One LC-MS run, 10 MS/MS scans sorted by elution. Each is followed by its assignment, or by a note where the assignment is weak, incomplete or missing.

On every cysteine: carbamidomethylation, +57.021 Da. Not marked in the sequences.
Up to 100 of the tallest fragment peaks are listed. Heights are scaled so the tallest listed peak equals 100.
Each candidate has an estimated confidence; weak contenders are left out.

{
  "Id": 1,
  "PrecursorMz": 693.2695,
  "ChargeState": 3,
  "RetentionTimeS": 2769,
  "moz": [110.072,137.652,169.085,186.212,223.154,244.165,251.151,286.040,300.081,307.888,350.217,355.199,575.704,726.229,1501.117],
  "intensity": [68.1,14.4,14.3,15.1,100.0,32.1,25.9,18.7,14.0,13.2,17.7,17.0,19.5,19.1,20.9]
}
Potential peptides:
* HIVSNDSSDSDDES(+79.97)HEPK - very low
* HIVSNDSSDS(+79.97)DDESHEPK - very low
* HIVSNDS(+79.97)SDSDDESHEPK - very low
* HIVSNDSS(+79.97)DSDDESHEPK - very low
Labelled peaks under the best match: 244.165: y2, 251.151: b2, 350.217: b3, 355.199: y3-H2O, 223.154: a2, 110.072: imm(H)

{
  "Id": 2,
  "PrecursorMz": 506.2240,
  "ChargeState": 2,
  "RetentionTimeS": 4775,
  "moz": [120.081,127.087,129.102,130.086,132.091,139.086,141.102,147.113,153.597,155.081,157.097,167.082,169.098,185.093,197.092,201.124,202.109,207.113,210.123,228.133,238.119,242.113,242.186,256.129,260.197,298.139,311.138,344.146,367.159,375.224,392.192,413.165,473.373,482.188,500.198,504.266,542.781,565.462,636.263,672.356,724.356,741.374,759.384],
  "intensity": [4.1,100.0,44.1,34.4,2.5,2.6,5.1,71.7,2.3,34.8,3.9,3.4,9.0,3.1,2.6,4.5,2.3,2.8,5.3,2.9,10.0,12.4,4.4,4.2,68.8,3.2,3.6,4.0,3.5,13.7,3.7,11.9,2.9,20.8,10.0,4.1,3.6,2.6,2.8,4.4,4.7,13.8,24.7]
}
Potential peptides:
* GPSS(+79.97)VEDIK - fairly high
Mods: phosphorylation on S4
Mass error: +1.3 ppm
Matched intensity: 75%
Bonds covered: 6 of 8
Source protein: Nucleophosmin (NPM1, P06748)
Taxon: Homo sapiens
Labelled peaks: 147.113: y1, 260.197: y2, 375.224: y3, 504.266: y4, 155.081: b2, 242.113: b3, 129.102: y1-H2O, 130.086: y1-NH3, 242.186: y2-H2O, 672.356: y6-H3PO4, 759.384: y7-H3PO4, 311.138: b4-H3PO4, 127.087: a2, 157.097: internal PS-CO, 167.082: internal PS-H2O, 185.093: internal PS, 344.146: internal VED

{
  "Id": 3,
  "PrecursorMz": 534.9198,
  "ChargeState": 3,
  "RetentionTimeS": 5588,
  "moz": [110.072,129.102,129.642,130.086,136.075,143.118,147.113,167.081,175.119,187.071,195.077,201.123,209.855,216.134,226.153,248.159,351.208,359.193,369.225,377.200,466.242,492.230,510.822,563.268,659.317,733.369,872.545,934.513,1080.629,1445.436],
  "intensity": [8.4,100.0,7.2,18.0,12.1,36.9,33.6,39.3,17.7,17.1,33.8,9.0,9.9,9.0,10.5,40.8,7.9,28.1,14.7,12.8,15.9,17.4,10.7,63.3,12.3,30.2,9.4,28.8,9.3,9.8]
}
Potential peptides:
* KSKS(+79.97)MDLGIADETK - fairly high
* KS(+79.97)KSMDLGIADETK - very low
Mods: phosphorylation on S4
Mass error: +0.2 ppm
Matched intensity: 54%
Bonds covered: 7 of 13
Source protein: Partitioning defective 3 homolog (PARD3, Q8TEW0)
Taxon: Homo sapiens
Labelled peaks under the best match: 147.113: y1, 248.159: y2, 377.200: y3, 492.230: y4, 563.268: y5, 733.369: y7, 216.134: b2, 129.102: y1-H2O, 130.086: y1-NH3, 359.193: y3-H2O, 659.317: b6-H3PO4

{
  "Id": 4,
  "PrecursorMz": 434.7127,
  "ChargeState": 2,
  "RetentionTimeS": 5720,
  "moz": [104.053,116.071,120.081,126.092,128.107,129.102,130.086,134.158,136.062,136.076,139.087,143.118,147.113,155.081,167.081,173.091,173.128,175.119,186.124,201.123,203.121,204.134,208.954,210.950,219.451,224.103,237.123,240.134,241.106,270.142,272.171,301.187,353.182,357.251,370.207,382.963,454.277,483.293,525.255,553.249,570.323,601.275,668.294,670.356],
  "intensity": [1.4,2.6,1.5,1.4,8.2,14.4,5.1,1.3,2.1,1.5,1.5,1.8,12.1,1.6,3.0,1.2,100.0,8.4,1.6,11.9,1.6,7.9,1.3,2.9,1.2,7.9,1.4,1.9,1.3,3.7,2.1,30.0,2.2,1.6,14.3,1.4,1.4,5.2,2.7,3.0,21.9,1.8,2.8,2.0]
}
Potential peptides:
* SLSLS(+79.97)PGK - high
Mods: phosphorylation on S5
Mass error: +0.6 ppm
Matched intensity: 76%
Bonds covered: 4 of 7
Source protein: Immunoglobulin gamma-1 heavy chain (P0DOX5)
Taxon: Homo sapiens
Labelled peaks: 147.113: y1, 204.134: y2, 301.187: y3, 668.294: y6, 201.123: b2, 129.102: y1-H2O, 130.086: y1-NH3, 186.124: y2-H2O, 370.207: y4-H3PO4, 483.293: y5-H3PO4, 570.323: y6-H3PO4, 270.142: b3-H2O, 173.128: a2, 155.081: internal PG

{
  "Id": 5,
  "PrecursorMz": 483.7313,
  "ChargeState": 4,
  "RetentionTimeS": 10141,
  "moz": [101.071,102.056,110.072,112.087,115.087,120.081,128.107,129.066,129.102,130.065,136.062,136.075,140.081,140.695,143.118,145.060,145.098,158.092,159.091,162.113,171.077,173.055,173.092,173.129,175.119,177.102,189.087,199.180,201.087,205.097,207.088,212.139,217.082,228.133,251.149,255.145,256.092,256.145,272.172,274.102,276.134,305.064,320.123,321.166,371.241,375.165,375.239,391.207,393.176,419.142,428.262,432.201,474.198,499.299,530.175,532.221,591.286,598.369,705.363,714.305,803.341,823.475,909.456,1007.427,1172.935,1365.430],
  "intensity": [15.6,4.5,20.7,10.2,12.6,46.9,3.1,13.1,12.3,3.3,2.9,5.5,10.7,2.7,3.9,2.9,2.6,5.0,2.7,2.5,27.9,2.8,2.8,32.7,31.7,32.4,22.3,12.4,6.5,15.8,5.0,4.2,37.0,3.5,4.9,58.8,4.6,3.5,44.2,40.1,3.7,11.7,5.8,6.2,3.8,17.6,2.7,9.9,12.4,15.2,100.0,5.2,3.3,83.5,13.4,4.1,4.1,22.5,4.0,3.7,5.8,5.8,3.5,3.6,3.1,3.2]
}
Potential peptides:
* TDGFAEAIHS(+79.97)PQVAGVPR - high
Mods: phosphorylation on S10
Mass error: +1.2 ppm
Matched intensity: 73%
Bonds covered: 9 of 17
Source protein: Nucleoprotein TPR (TPR, P12270)
Taxon: Homo sapiens
Labelled peaks: 175.119: y1, 272.172: y2, 371.241: y3, 428.262: y4, 499.299: y5, 598.369: y6, 823.475: y8, 217.082: b2, 274.102: b3, 158.092: y1-NH3, 255.145: y2-NH3, 256.092: b3-H2O, 474.198: b5-H2O, 189.087: a2, 129.066: internal AG, 145.060: internal DG-CO, 173.055: internal DG, 173.092: internal AE-CO, 177.102: internal GF-CO, 201.087: internal AE, 205.097: internal GF, 228.133: internal QV, 251.149: internal IH, 276.134: internal GFA, 305.064: internal HS(+79.97), 320.123: internal DGF, 530.175: internal HS(+79.97)PQ, 101.071: imm(Q), 102.056: imm(E), 110.072: imm(H), 112.087: imm(R-NH3), 120.081: imm(F)

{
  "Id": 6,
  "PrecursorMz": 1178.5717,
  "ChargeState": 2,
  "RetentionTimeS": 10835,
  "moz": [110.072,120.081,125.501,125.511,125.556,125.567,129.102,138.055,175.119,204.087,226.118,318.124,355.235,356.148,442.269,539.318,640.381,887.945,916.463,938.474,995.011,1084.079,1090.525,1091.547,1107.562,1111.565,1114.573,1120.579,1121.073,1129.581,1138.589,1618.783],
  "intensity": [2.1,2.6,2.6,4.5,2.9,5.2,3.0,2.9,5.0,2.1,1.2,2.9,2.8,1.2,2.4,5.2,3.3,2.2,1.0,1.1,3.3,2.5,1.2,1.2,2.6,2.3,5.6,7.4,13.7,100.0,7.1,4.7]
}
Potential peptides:
* S(+79.97)ISLTRPGSSSLSSGPNSILCR - low
* SIS(+79.97)LTRPGSSSLSSGPNSILCR - very low
Source protein: Pleckstrin homology domain-containing family A member 2 (PLEKHA2, Q9HB19)
Taxon: Homo sapiens
Labelled peaks under the best match: 175.119: y1, 916.463: y8, 1090.525: y10, 1618.783: y16, 887.945: y17++, 938.474: y18++, 995.011: y19++, 318.124: y2-NH3, 640.381: b6-H3PO4, 1129.581: precursor-H3PO4++

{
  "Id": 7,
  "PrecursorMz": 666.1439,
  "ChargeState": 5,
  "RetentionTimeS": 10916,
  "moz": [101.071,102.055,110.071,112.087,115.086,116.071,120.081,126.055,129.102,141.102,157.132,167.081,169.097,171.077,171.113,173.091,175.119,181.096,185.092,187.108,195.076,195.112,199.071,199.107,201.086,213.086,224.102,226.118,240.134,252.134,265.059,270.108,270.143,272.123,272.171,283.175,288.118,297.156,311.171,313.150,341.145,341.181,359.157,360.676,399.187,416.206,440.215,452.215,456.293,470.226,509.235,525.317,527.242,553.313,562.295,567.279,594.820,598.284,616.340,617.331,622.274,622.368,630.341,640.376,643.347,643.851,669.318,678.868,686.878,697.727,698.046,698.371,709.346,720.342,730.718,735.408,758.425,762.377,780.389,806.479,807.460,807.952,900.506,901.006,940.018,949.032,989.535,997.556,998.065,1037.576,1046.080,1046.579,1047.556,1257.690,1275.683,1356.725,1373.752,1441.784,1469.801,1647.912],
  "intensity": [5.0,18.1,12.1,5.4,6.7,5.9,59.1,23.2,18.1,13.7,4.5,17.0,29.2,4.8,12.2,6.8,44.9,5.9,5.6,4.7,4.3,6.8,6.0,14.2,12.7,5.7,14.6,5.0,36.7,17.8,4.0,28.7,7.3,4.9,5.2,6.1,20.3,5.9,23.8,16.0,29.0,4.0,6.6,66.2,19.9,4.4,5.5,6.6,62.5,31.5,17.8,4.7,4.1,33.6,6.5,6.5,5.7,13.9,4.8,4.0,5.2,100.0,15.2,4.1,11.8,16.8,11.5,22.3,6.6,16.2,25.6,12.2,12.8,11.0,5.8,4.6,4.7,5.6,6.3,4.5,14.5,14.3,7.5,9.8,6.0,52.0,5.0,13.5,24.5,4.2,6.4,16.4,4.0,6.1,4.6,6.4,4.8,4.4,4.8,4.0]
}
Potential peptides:
* ESAAPAAAPTAEAPPPSVVTRPEPQALPS(+79.97)PAIR - high
Mods: phosphorylation on S29
Mass error: +3.7 ppm
Matched intensity: 66%
Bonds covered: 9 of 32
Source protein: Probable ATP-dependent RNA helicase DDX17 (DDX17, Q92841)
Taxon: Homo sapiens
Labelled peaks: 175.119: y1, 456.293: y4, 720.342: y6, 360.676: y6++, 698.046: y19+++, 288.118: b3, 359.157: b4, 527.242: b6, 598.284: b7, 669.318: b8, 525.317: y5-H3PO4, 622.368: y6-H3PO4, 806.479: y8-H3PO4, 1257.690: y12-H3PO4, 807.460: y15-H3PO4++, 900.506: y17-H3PO4++, 949.032: y18-H3PO4++, 997.556: y19-H3PO4++, 1046.080: y20-H3PO4++, 199.071: b2-H2O, 270.108: b3-H2O, 341.145: b4-H2O, 509.235: b6-H2O, 102.055: a1, 141.102: internal AP-CO, 167.081: internal PS-H2O, 169.097: internal AP, 171.113: internal PT-CO, 173.091: internal TA, 181.096: internal PT-H2O, 185.092: internal PS, 187.108: internal SV, 195.112: internal PP, 199.107: internal PT, 201.086: internal AE, 226.118: internal PQ, 240.134: internal AAP, 252.134: internal APT-H2O, 265.059: internal PS(+79.97), 270.143: internal APT, 272.123: internal AEA, 297.156: internal PQA, 311.171: internal AAPA, 341.181: internal AAPT, 399.187: internal PTAE, 452.215: internal PEPQ, 470.226: internal PTAEA, 567.279: internal PTAEAP, 640.376: internal PSVVTR, 101.071: imm(Q), 112.087: imm(R-NH3), 901.006: y17-H3PO4++ 13C, 998.065: y19-H3PO4++ 13C

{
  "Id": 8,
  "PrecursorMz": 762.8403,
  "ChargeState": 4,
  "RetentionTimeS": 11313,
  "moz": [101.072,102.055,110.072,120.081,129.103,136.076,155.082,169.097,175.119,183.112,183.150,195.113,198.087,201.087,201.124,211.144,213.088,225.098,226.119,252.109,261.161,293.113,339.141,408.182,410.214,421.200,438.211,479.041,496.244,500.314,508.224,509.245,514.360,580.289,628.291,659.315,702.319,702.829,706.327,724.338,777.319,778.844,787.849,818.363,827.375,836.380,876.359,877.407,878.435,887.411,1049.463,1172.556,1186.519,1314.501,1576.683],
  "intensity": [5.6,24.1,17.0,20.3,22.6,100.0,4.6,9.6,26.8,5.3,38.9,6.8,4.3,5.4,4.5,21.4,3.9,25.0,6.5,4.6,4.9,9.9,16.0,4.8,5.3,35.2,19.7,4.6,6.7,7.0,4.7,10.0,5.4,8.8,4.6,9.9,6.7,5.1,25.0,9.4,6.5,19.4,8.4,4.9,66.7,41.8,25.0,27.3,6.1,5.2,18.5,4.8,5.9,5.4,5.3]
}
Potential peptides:
* SHNVAAGSYEAPLPPGS(+79.97)FHGDFAYGTYR - fairly high
* SHNVAAGSY(+79.97)EAPLPPGSFHGDFAYGTYR - very low
Mods: phosphorylation on S17
Mass error: +2.7 ppm
Matched intensity: 73%
Bonds covered: 14 of 27
Source protein: Protein transport protein Sec16A (SEC16A, O15027)
Taxon: Homo sapiens
Labelled peaks under the best match: 175.119: y1, 496.244: y4, 659.315: y5, 877.407: y7, 1049.463: y9, 1186.519: y10, 876.359: y15++, 225.098: b2, 339.141: b3, 438.211: b4, 509.245: b5, 580.289: b6, 724.338: b8, 887.411: b9, 778.844: y14-H3PO4++, 827.375: y15-H3PO4++, 706.327: b8-H2O, 410.214: a4, 155.082: internal PG, 169.097: internal AP, 183.150: internal PL-CO, 195.113: internal PP, 201.087: internal EA, 211.144: internal PL, 252.109: internal HN, 293.113: internal YE, 102.055: imm(E), 110.072: imm(H), 120.081: imm(F), 136.076: imm(Y)

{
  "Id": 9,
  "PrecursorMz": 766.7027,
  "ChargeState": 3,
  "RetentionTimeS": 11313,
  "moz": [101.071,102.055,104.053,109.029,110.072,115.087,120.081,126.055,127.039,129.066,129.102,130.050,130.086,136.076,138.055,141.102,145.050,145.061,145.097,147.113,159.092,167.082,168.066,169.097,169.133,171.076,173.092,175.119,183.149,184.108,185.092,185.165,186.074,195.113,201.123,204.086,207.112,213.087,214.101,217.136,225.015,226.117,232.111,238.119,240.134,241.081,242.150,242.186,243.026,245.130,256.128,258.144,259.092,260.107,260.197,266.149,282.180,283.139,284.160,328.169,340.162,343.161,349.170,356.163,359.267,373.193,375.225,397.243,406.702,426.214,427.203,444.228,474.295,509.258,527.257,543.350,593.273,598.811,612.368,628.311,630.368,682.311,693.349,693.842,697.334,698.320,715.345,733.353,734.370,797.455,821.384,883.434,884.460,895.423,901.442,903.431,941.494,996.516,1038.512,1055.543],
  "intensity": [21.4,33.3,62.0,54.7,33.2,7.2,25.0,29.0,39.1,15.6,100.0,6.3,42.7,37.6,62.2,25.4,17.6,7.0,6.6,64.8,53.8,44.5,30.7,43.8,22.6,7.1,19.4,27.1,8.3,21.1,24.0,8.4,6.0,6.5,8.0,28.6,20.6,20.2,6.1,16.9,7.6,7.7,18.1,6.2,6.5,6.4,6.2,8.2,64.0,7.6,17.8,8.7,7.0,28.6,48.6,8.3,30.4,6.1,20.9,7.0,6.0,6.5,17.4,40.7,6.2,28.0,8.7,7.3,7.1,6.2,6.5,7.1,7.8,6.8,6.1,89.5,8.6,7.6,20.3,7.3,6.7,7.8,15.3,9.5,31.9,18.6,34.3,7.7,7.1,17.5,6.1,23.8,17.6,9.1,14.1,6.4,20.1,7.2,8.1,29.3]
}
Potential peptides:
* QMLATTSPALMNGSGQS(+79.97)PSVLK - high
Mods: phosphorylation on S17
Mass error: +2.9 ppm
Matched intensity: 43%
Bonds covered: 10 of 21
Source protein: Dedicator of cytokinesis protein 9 (DOCK9, Q9BZ29)
Taxon: Homo sapiens
Labelled peaks: 147.113: y1, 260.197: y2, 359.267: y3, 543.350: y5, 895.423: y8, 260.107: b2, 373.193: b3, 444.228: b4, 733.353: b7, 901.442: b9, 129.102: y1-H2O, 130.086: y1-NH3, 242.186: y2-H2O, 612.368: y6-H3PO4, 821.384: y7-NH3, 797.455: y8-H3PO4, 941.494: y10-H3PO4, 1055.543: y11-H3PO4, 356.163: b3-NH3, 426.214: b4-H2O, 427.203: b4-NH3, 527.257: b5-H2O, 628.311: b6-H2O, 715.345: b7-H2O, 883.434: b9-H2O, 996.516: b10-H2O, 101.071: a1, 232.111: a2, 238.119: internal SPA-H2O, 256.128: internal SPA, 266.149: internal PSV-H2O, 282.180: internal PAL, 284.160: internal PSV, 397.243: internal PSVL, 104.053: imm(M)

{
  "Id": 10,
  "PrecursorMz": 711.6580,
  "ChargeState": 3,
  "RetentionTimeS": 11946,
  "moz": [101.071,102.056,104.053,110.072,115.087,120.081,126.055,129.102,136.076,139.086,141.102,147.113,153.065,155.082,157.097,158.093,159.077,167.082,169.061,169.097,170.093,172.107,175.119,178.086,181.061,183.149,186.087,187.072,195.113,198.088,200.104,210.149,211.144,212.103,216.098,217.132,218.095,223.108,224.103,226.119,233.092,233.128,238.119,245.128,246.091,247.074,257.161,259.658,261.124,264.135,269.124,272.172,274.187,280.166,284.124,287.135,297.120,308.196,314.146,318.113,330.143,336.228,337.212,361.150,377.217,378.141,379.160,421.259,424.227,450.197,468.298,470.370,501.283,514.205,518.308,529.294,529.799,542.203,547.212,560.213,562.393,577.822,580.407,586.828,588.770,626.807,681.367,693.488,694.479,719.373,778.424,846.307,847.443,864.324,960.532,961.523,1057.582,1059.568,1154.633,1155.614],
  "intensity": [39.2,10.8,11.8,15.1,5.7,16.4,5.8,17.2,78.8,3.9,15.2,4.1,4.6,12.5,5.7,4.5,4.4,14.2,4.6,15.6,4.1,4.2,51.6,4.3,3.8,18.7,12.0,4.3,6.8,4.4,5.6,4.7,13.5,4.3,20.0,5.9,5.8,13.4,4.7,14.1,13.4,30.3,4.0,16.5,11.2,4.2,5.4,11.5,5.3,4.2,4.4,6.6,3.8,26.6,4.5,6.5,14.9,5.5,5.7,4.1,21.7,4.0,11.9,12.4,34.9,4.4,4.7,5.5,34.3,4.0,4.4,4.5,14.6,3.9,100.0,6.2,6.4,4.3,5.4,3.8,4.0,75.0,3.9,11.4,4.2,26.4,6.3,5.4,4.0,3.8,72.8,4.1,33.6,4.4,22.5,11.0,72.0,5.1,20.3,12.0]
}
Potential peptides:
* YSQANMDAPPLS(+79.97)PYPFVR - high
Mods: phosphorylation on S12
Mass error: +3.9 ppm
Matched intensity: 74%
Bonds covered: 9 of 17
Source protein: Retinoblastoma-like protein 2 (RBL2, Q08999)
Taxon: Homo sapiens
Labelled peaks: 175.119: y1, 274.187: y2, 421.259: y3, 518.308: y4, 259.658: y4++, 681.367: y5, 778.424: y6, 626.807: y10++, 379.160: b3, 450.197: b4, 158.093: y1-NH3, 257.161: y2-NH3, 501.283: y4-NH3, 847.443: y7-H3PO4, 424.227: y7-H3PO4++, 960.532: y8-H3PO4, 1057.582: y9-H3PO4, 529.294: y9-H3PO4++, 1154.633: y10-H3PO4, 577.822: y10-H3PO4++, 233.092: b2-H2O, 361.150: b3-H2O, 547.212: b5-NH3, 864.324: b8-NH3, 223.108: a2, 141.102: internal AP-CO, 159.077: internal DA-CO, 169.097: internal AP, 172.107: internal QA-CO, 183.149: internal PL-CO, 186.087: internal AN, 187.072: internal DA, 195.113: internal PP, 198.088: internal SQ-H2O, 200.104: internal QA, 211.144: internal PL, 216.098: internal SQ, 217.132: internal PF-CO, 218.095: internal NM-CO, 233.128: internal PY-CO, 245.128: internal PF, 246.091: internal NM, 247.074: internal MD, 261.124: internal PY, 269.124: internal SQA-H2O, 284.124: internal DAP, 287.135: internal SQA, 308.196: internal PPL, 314.146: internal QAN, 318.113: internal MDA, 378.141: internal PLS(+79.97), 101.071: imm(Q), 104.053: imm(M), 120.081: imm(F), 136.076: imm(Y), 529.799: y9-H3PO4++ 13C

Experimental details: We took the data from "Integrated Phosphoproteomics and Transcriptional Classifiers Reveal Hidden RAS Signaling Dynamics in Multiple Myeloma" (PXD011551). Sample organism: Homo sapiens. Phosphoproteomics of human multiple myeloma cell lines to study RAS-related signaling. Here two lines, MM.1S and AMO-1, are profiled in three biological replicates each, label-free. The protein sample was treated with trypsin for digestion. Acquired on Q Exactive Plus with HCD.